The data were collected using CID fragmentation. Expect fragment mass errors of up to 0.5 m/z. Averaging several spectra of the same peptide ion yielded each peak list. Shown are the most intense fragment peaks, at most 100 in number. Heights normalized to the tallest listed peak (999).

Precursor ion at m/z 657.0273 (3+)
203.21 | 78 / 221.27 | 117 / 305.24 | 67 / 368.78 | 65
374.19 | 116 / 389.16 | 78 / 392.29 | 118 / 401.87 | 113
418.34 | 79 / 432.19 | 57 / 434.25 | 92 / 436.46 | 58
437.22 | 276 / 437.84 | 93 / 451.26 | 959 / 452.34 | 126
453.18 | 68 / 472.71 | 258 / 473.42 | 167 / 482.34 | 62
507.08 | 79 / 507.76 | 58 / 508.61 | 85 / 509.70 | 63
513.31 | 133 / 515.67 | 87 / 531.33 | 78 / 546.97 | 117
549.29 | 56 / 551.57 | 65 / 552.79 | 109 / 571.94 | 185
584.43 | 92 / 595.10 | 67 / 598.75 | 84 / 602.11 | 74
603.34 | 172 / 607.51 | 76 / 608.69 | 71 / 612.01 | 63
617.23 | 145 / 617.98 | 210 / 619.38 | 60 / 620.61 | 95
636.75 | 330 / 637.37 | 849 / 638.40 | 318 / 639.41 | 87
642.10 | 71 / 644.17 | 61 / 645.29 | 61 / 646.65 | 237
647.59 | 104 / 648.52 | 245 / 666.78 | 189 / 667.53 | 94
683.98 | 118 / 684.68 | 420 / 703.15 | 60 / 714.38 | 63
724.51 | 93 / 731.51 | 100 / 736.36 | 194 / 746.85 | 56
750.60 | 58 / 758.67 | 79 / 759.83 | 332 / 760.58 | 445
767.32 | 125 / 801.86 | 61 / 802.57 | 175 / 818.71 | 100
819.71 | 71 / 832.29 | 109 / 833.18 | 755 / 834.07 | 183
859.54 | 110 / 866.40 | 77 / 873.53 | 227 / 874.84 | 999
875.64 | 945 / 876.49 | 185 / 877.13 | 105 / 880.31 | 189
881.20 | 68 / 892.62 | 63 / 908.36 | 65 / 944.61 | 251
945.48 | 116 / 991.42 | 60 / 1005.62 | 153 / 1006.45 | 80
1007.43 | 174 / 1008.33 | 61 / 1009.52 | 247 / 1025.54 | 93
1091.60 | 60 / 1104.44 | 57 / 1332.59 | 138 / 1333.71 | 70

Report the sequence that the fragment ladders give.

A precursor at m/z 657.0273 with charge 3+ means a neutral mass of 1968.060 Da.

y ions, from the C-terminus, starting at water plus a proton (19.018):
y1 451.26: +432.24 = K(+304.21)
y2 637.37: +186.11 = W
y3 736.36: +98.99 = V
y5 1025.54: +289.18 = a gap that may be C + W (this step gives no order)
Subtracting the last y ion from MH+: 943.53 = a gap, not read here

Reading from the N-terminal end, the b series starts at a proton (1.007):
b1 392.29: +391.28 = S with the terminal +304.21
b? 731.51: +339.22 = a gap, not read here
b? 802.57: +71.06 = A
b? 873.53: +70.96 = A
b? 944.61: +71.08 = A
b? 1104.44: +159.83 = a gap that may be C + G (this step gives no order)
b? 1332.59: +228.15 = a gap that may be D + L/I, or E + V, or M + P, or N + N (this step gives no order)
From the final b ion to the whole peptide (MH+ minus water): 618.47 = a gap that may be K(+304.21) + W (this step gives no order)

From b 1104.44, y 736.36 and the neutral mass: 129.27 = E

Combined: (+304.21)-S[339.22]AAA[159.83]EVWK(+304.21). These steps give only the mass of each gap.

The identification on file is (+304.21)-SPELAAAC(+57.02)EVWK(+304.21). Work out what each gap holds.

339.22 = PEL (calculated 339.179)
159.83 = C(+57.02) (calculated 160.031)
Its calculated mass is 1968.060 Da, and the precursor gives 1968.060.

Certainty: firm
Marked peaks: y3^2+ 368.78, b1 392.29, y1-NH3 434.25, b6^2+ 437.22, y1 451.26, y1 13C 452.34, b7^2+ 472.71, y5^2+ 513.31, b8^2+ 552.79, y7^2+ 584.43, b9^2+ 617.23, y2-H2O 619.38, y2 637.37, y2 13C 638.40, b10^2+ 666.78, b4 731.51, y3 736.36, b11^2+ 759.83, b5 802.57, b6 873.53, b7 944.61, b7 13C 945.48, y5-H2O 1007.43, y5-H2O 13C 1008.33, y5 1025.54, b8 1104.44, b10 1332.59